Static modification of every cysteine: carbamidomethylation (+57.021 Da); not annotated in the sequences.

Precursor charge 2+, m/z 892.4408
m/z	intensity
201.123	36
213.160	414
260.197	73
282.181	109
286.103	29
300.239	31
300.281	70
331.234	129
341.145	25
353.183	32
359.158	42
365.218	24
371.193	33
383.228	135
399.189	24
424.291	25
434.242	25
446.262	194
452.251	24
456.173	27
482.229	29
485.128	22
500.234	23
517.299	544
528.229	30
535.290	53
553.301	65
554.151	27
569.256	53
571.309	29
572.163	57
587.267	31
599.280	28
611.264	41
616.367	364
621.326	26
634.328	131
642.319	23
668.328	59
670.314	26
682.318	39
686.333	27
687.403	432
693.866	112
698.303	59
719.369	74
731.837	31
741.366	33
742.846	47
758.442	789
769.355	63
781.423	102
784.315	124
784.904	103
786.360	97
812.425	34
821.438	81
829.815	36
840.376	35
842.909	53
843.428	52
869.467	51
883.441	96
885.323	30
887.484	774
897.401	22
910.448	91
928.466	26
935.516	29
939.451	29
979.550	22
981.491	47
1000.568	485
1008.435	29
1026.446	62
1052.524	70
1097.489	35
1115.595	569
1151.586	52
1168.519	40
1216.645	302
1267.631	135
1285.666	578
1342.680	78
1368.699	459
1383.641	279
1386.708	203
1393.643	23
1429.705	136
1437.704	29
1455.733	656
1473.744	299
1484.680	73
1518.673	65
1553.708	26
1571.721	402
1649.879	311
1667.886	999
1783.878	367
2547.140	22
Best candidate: VLSTS[Phospho]TDLEAAVADALK (secure, 99%)
Modified residues: phosphorylation on S5
Calculated mass: 1782.8652 Da
Matched intensity: 62%
Neutral mass: 1782.867 Da
Ion assignments: 201.123: LS internal; 213.160: b2; 260.197: y2; 282.181: b3-H2O; 331.234: y3; 371.193: EAAV internal; 383.228: b4-H2O; 446.262: y4; 485.128: TS[Phospho]TD internal; 517.299: y5; 571.309: b6-H3PO4; 616.367: y6; 686.333: b7-H3PO4; 687.403: y7; 693.866: y14-H3PO4++; 742.846: y14++; 758.442: y8; 784.315: b7; 786.360: y15++; 842.909: y16++; 869.467: y9-H2O; 883.441: p-H2O++; 887.484: y9; 897.401: b8; 928.466: b9-H3PO4; 1000.568: y10; 1008.435: b9-H2O; 1026.446: b9; 1097.489: b10; 1115.595: y11; 1168.519: b11; 1216.645: y12; 1285.666: y13-H3PO4; 1383.641: y13; 1386.708: y14-H3PO4; 1473.744: y15-H3PO4; 1484.680: y14; 1553.708: y15-H2O; 1571.721: y15; 1783.878: p

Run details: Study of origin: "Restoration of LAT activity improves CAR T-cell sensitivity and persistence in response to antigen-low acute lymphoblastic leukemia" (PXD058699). Organism(s): Homo sapiens. Digestion protease: trypsin. Instrument = Q Exactive HF-X. Multiply charged fragments may be listed at their singly charged m/z, since the data were charge-deconvoluted.